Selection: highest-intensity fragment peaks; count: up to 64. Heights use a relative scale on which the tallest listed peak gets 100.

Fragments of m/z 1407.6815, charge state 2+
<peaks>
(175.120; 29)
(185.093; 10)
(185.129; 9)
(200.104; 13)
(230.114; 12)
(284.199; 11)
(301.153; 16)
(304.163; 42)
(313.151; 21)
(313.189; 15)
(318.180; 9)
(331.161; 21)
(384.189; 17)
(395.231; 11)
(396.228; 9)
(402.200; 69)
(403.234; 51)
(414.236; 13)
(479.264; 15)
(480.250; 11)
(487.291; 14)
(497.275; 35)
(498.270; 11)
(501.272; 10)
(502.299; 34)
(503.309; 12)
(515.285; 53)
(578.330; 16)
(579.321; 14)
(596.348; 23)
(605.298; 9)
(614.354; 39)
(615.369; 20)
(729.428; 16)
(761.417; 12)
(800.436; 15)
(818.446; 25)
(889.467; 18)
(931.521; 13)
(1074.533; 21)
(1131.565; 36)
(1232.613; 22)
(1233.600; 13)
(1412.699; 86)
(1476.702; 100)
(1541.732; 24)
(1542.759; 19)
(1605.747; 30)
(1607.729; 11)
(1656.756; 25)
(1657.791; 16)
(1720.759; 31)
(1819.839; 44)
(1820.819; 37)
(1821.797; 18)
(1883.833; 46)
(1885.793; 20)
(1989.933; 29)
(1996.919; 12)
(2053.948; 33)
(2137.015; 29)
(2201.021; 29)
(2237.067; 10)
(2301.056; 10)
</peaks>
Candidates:
1. TTQALVFGIYDEPM[Oxidation]TGGQC[Carbamidomethyl]NLVVER (99%)
Modified residues: oxidation on M14 and carbamidomethylation on C19; Explained intensity: 79%; Observed mass: 2813.348 Da; Stretches of unproven order: T1-Q3, P13-M14, G17-Q18, N20-L21
Peak annotations: 175.120 [y1], 185.093 [b2-H2O], 185.129 [internal AL], 200.104 [internal QA], 230.114 [internal TQ], 284.199 [internal ALV], 301.153 [internal TQA], 304.163 [y2], 313.151 [b3-H2O], 313.189 [internal QAL], 318.180 [internal FGI], 331.161 [b3], 384.189 [b4-H2O], 402.200 [b4], 403.234 [y3], 414.236 [internal TQAL], 487.291 [a5], 497.275 [b5-H2O], 502.299 [y4], 515.285 [b5], 596.348 [b6-H2O], 614.354 [b6], 729.428 [y6], 761.417 [b7], 800.436 [b8-H2O], 818.446 [b8], 889.467 [y7], 931.521 [b9], 1074.533 [y9], 1131.565 [y10], 1232.613 [y11], 1233.600 [y22-H2O++], 1412.699 [y13-CH4SO], 1476.702 [y13], 1605.747 [y14], 1720.759 [y15], 1819.839 [y16-CH4SO], 1883.833 [y16], 1989.933 [y18-CH4SO], 1996.919 [y17], 2053.948 [y18], 2137.015 [y19-CH4SO], 2201.021 [y19]

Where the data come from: Sample origin: Arabidopsis thaliana. Sample details: strain: Col-0; genotype: wild type; material: seedlings (cotyledons); treatment: none (no lincomycin); time: 6 days after sowing; extract: soluble protein fraction. Digestion protease: trypsin. Tandem mass spectra were obtained on Q Exactive.